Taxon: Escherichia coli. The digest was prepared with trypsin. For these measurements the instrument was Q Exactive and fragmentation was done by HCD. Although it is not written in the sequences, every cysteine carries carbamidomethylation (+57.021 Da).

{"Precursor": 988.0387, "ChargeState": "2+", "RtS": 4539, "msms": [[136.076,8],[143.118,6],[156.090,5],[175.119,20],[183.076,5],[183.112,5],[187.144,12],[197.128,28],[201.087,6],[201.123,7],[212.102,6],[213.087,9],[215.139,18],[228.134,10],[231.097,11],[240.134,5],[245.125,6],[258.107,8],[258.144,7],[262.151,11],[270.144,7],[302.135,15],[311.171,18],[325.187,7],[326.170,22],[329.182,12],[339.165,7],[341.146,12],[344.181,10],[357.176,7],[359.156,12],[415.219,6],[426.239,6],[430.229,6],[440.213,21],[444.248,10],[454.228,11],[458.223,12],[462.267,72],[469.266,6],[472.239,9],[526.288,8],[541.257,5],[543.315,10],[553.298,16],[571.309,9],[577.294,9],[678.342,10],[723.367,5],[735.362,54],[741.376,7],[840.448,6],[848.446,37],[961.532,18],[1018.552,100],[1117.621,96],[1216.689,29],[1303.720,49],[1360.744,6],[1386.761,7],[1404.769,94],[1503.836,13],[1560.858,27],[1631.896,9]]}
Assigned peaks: y_1 = 175.119; y_2 = 262.151; y_4 = 462.267; y_5 = 577.294; y_6 = 678.342; y_7 = 735.362; y_8 = 848.446; y_9 = 961.532; y_10 = 1018.552; y_11 = 1117.621; y_12 = 1216.689; y_13 = 1303.720; y_14 = 1404.769; y_15 = 1503.836; y_16 = 1560.858; y_17 = 1631.896; b_2 = 215.139; b_3 = 344.181; b_4 = 415.219; b_5 = 472.239; b_6 = 571.309; y_2-NH3 = 245.125; y_14-H2O = 1386.761; b_2-H2O = 197.128; b_3-H2O = 326.170; b_5-H2O = 454.228; b_6-H2O = 553.298; b_8-H2O = 741.376; b_9-H2O = 840.448; a_2 = 187.144; a_5 = 444.248; a_6 = 543.315; int. EA-H2O = 183.076; int. VT-H2O = 183.112; int. EA = 201.087; int. VT = 201.123; int. TE-H2O = 213.087; int. AGV = 228.134; int. TE = 231.097; int. GVT-H2O = 240.134; int. EAG = 258.107; int. GVT = 258.144; int. TEA = 302.135; int. AGVT = 329.182; int. EAGV = 357.176; int. TEAG = 359.156
Likeliest peptide: LTEAGVTSVVGLLGTDSISR [confident, 99%]
Modified residues: none
Elemental formula: C84H147N23O31
Error: -0.2 ppm
Backbone bonds with an ion: 17 of 19
Order taken from the database: L1-T2, S17-I18